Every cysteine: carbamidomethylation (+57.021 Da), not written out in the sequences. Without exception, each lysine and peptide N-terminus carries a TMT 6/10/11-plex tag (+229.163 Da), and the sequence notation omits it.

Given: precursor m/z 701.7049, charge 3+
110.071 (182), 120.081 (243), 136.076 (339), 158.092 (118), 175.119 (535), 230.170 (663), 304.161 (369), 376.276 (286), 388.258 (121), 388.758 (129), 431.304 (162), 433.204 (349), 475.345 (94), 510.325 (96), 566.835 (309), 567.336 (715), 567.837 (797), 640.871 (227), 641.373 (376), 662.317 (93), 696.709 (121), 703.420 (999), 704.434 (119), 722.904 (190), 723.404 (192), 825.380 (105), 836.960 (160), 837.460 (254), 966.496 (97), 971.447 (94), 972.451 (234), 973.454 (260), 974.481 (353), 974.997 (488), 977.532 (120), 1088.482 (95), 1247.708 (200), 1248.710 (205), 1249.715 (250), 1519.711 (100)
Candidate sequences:
#1 KTSLEDFYLDEER - 90%
Mods: only the fixed ones
Calculated mass: 2102.0937 Da
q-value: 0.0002
Fragment matches: imm. F (120.081), imm. Y (136.076), y1-NH3 (158.092), y1 (175.119), whole tag (230.170), y2 (304.161), b3(2+) (388.258), y3 (433.204), b6(2+) (566.835), y7 (971.447)

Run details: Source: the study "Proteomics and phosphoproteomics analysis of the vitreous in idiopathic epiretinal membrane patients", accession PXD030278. Sample from Homo sapiens. Recorded for this sample: material: vitreous humor. Cleaved with trypsin. Spectra were recorded on Orbitrap Exploris 480 using HCD fragmentation.